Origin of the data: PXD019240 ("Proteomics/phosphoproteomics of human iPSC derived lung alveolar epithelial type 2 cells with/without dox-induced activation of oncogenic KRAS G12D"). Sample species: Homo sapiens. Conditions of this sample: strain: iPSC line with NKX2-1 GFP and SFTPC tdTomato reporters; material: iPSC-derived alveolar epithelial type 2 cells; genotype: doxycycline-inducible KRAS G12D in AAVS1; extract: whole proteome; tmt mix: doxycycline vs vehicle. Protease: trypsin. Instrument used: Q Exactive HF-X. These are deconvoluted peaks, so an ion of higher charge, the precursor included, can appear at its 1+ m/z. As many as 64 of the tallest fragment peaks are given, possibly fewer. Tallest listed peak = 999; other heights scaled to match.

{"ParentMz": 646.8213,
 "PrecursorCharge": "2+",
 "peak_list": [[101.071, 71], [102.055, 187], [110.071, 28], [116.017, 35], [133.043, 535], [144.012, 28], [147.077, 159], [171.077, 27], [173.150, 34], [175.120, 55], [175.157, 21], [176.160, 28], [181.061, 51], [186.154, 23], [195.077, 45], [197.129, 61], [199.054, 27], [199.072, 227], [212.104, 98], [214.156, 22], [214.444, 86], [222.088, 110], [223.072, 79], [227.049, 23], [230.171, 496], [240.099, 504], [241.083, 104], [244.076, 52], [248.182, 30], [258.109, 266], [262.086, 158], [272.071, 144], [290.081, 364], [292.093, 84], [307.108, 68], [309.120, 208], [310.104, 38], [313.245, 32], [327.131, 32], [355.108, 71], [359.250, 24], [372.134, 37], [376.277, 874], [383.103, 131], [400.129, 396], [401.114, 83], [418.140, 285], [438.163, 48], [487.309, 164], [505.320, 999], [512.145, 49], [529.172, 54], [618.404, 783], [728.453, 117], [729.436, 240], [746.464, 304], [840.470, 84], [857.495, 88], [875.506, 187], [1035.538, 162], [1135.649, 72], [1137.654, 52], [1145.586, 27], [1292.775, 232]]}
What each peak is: imm(Q) at 101.071, a1 at 102.055, imm(C(cam)) at 133.043, whole tag at 230.171, b2-18 at 240.099, b2-17 at 241.083, b2 at 258.109, int C(cam)E-28 at 262.086, int C(cam)E-18 at 272.071, int C(cam)E at 290.081, y1-17 at 359.250, y1 at 376.277, b3-18 at 400.129, b3-17 at 401.114, b3 at 418.140, y2-18 at 487.309, y2 at 505.320, b4-18 at 529.172, y3 at 618.404, y4-18 at 728.453, y4-17 at 729.436, y4 at 746.464, y5-18 at 857.495, y5 at 875.506, y6 at 1035.538, y7-18 at 1145.586
Sequence: EQC(cam)EQLEK(tmt), probability 0.99
Monoisotopic mass: 1291.6281 Da | Share of listed intensity explained: 75% | Bond coverage: 6 of 7 | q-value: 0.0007